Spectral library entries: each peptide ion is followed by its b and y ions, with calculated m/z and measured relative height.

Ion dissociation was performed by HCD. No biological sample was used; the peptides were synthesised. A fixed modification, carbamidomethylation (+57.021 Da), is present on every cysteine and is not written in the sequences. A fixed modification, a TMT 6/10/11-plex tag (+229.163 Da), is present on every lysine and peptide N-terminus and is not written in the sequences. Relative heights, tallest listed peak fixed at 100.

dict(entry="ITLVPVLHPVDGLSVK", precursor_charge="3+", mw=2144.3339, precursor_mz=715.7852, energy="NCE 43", peakList={343.254: (13, "b1"), 376.276: (30, "y1"), 444.302: (25, "b2"), 475.344: (13, "y2"), 522.319: (1, "y8++"), 551.863: (2, "b8++"), 557.386: (62, "b3"), 562.376: (25, "y3"), 656.454: (100, "b4"), 675.460: (4, "y4"), 732.482: (19, "y5"), 753.507: (5, "b5"), 847.509: (15, "y6"), 852.576: (23, "b6"), 946.577: (5, "y7"), 965.660: (8, "b7"), 1043.630: (14, "y8")})

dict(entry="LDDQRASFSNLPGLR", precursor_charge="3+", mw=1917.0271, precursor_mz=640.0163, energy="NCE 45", peakList={175.119: (79, "y1"), 221.642: (2, "y4++"), 288.203: (5, "y2"), 343.254: (21, "b1"), 345.224: (8, "y3"), 429.238: (7, "b5++"), 442.277: (58, "y4"), 458.281: (58, "b2"), 464.756: (2, "b6++"), 508.272: (5, "b7++"), 555.361: (12, "y5"), 573.308: (100, "b3"), 581.806: (5, "b8++"), 609.341: (2, "y11++"), 625.322: (9, "b9++"), 669.404: (11, "y6"), 673.370: (29, "y12++"), 682.344: (34, "b10++"), 701.367: (13, "b4"), 730.884: (4, "y13++"), 738.886: (1, "b11++"), 756.436: (23, "y7"), 787.412: (1, "b12++"), 788.397: (2, "y14++"), 815.923: (1, "b13++"), 903.505: (12, "y8"), 990.537: (17, "y9"), 1015.537: (1, "b7"), 1061.574: (19, "y10"), 1363.680: (2, "b10")})

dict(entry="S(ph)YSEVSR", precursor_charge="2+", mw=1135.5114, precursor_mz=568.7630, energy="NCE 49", peakList={175.119: (100, "y1"), 262.151: (20, "y2"), 361.219: (33, "y3"), 397.169: (9, "b1"), 490.262: (7, "y4"), 577.294: (13, "y5"), 740.357: (6, "y6"), 776.307: (2, "b4")})

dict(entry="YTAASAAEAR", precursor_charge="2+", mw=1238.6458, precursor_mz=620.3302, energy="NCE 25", peakList={175.119: (12, "y1"), 246.156: (100, "y2"), 393.234: (17, "b1"), 494.281: (7, "b2"), 565.318: (3, "b3"), 604.305: (5, "y6"), 636.355: (6, "b4"), 675.342: (6, "y7"), 746.379: (5, "y8"), 794.425: (5, "b6"), 847.427: (19, "y9"), 865.462: (9, "b7"), 994.504: (60, "b8"), 1065.541: (5, "b9")})

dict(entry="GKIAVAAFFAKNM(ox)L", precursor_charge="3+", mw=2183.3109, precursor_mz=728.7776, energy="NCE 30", peakList={279.137: (4, "y2"), 379.270: (11, "b3++"), 393.180: (7, "y3"), 414.789: (39, "b4++"), 464.323: (61, "b5++"), 484.775: (7, "y6++"), 499.842: (71, "b6++"), 535.360: (100, "b7++"), 608.895: (79, "b8++"), 682.429: (50, "b9++"), 717.947: (32, "b10++"), 750.438: (18, "y4"), 821.475: (18, "y5"), 896.576: (18, "b11++"), 927.639: (7, "b5"), 953.598: (4, "b12++"), 968.544: (18, "y6"), 998.676: (7, "b6"), 1069.713: (7, "b7"), 1115.612: (11, "y7"), 1186.649: (7, "y8"), 1216.782: (4, "b8"), 1257.686: (7, "y9")})

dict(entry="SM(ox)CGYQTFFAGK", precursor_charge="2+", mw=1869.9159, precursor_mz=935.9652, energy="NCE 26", peakList={317.202: (32, "b1"), 376.276: (72, "y1"), 433.297: (100, "y2"), 464.238: (22, "b2"), 504.334: (79, "y3"), 624.268: (21, "b3"), 651.403: (65, "y4"), 798.471: (46, "y5"), 844.353: (31, "b5"), 899.519: (62, "y6"), 972.412: (35, "b6"), 1027.577: (34, "y7"), 1073.459: (21, "b7"), 1190.641: (10, "y8"), 1220.528: (29, "b8"), 1247.662: (32, "y9"), 1367.596: (28, "b9"), 1407.693: (33, "y10"), 1438.633: (30, "b10"), 1495.655: (18, "b11")})

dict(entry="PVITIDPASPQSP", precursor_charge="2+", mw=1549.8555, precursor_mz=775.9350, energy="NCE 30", peakList={116.071: (9, "y1"), 203.103: (19, "y2"), 331.161: (5, "y3"), 426.291: (9, "b2"), 428.214: (44, "y4"), 515.246: (8, "y5"), 539.375: (18, "b3"), 640.423: (15, "b4"), 683.336: (3, "y7"), 753.507: (23, "b5"), 868.534: (100, "b6"), 965.587: (7, "b7"), 1036.624: (28, "b8"), 1123.656: (78, "b9"), 1348.767: (3, "b11")})

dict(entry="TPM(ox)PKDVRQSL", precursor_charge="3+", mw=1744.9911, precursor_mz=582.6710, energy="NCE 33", peakList={331.218: (20, "b1"), 572.825: (93, "b6++"), 586.353: (7, "y8++"), 602.362: (100, "y5"), 708.398: (13, "y10++"), 764.440: (13, "b9++")})

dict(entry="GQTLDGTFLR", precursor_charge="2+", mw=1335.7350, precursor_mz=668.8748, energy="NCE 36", peakList={175.119: (42, "y1"), 287.192: (9, "b1"), 288.203: (4, "y2"), 415.250: (12, "b2"), 435.271: (4, "y3"), 516.298: (15, "b3"), 536.319: (1, "y4"), 593.341: (100, "y5"), 629.382: (11, "b4"), 708.367: (6, "y6"), 744.409: (62, "b5"), 801.430: (10, "b6"), 821.452: (5, "y7"), 902.478: (23, "b7"), 922.499: (7, "y8"), 1049.547: (17, "b8"), 1050.558: (6, "y9"), 1162.631: (10, "b9")})

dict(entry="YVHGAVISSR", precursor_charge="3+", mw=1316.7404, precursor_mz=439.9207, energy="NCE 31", peakList={175.119: (10, "y1"), 262.151: (3, "y2"), 281.171: (1, "y5++"), 315.184: (78, "b3++"), 343.695: (100, "b4++"), 349.183: (29, "y3"), 379.213: (77, "b5++"), 393.234: (22, "b1"), 413.730: (13, "y8++"), 428.748: (22, "b6++"), 462.267: (56, "y4"), 463.264: (12, "y9++"), 485.290: (2, "b7++"), 492.302: (89, "b2"), 561.336: (41, "y5"), 629.361: (6, "b3"), 632.373: (28, "y6"), 686.382: (3, "b4"), 689.394: (71, "y7"), 757.419: (4, "b5"), 826.453: (1, "y8")})

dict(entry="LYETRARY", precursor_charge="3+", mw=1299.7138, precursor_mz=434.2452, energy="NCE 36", peakList={182.081: (13, "y1"), 283.164: (4, "y4++"), 333.688: (95, "y5++"), 338.182: (7, "y2"), 343.254: (100, "b1"), 398.209: (15, "y6++"), 409.219: (37, "y3"), 446.758: (11, "b5++"), 479.741: (14, "y7++"), 506.318: (90, "b2"), 635.360: (84, "b3"), 795.411: (4, "y6"), 958.474: (4, "y7")})

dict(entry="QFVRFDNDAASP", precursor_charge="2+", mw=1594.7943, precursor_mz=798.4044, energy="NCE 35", peakList={116.071: (33, "y1"), 203.103: (27, "y2"), 358.229: (11, "b1"), 505.297: (6, "b2"), 511.785: (35, "b6++"), 568.806: (5, "b7++"), 604.366: (9, "b3"), 626.320: (100, "b8++"), 661.838: (32, "b9++"), 697.357: (36, "b10++"), 740.873: (31, "b11++"), 992.443: (2, "y9"), 1022.562: (6, "b6"), 1091.512: (2, "y10"), 1238.580: (4, "y11"), 1251.632: (10, "b8"), 1322.669: (3, "b9"), 1393.706: (4, "b10"), 1480.738: (2, "b11")})

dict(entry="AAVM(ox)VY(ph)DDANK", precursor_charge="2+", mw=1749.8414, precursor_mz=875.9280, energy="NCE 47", peakList={301.207: (88, "b1"), 372.244: (100, "b2"), 376.276: (28, "y1"), 471.313: (42, "b3"), 490.319: (12, "y2"), 561.356: (25, "y3"), 618.348: (3, "b4"), 676.383: (8, "y4"), 791.410: (3, "y5")})